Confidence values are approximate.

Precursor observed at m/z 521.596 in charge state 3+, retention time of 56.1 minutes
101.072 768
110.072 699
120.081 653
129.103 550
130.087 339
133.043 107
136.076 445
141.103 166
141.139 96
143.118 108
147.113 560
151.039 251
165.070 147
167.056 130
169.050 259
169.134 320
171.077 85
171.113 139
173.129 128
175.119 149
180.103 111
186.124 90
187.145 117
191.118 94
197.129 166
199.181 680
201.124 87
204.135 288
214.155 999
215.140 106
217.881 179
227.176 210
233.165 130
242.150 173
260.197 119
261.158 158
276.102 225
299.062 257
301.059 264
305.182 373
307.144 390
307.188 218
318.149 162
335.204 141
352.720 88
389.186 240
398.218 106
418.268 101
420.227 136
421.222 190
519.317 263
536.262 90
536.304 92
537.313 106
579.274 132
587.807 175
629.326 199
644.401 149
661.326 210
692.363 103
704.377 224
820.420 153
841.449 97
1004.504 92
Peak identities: y(1) +K 147.113, y(2) +C(+57.02) 307.144, y(3) +L 420.227, y(6) +GQV 704.377, y(7)++ +H 421.222, y(8) +Y 1004.504, y(10)++ +GL 587.807, y(11)++ +M(+15.99) 661.326, b(2) +(+57.02)-AL 242.150, b(3) +M(+15.99) 389.186, y(1)-H2O 129.103, y(1)-NH3 130.087, y(11)-CH4SO++ 629.326, a(1) 101.072, a(2) 214.155, internal-LM(+15.99)G 318.149, imm H 110.072, imm C(cam) 133.043, imm Y 136.076
Possible identities:
1) (+57.02)-ALM(+15.99)GLYHGQVLC(+57.02)K (40%)
Measured neutral mass: 1561.766 Da

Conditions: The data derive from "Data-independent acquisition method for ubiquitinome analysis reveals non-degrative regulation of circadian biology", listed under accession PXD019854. Species: Homo sapiens. The study develops a data-independent acquisition workflow for antibody-enriched diGly (ubiquitin remnant) peptides and applies it to TNF signaling and the circadian ubiquitinome in human cell lines. Sample details: strain: U2OS; material: cells; treatment: MG132 (proteasome inhibitor); dose: 10 µM; time: 4 h; medium: DMEM with 10% fetal bovine serum; extract: diGly (K-ε-GG) antibody enrichment; fraction: pool P1. Proteolysis: trypsin. The mass spectrometer used was Q Exactive, with HCD as the fragmentation method.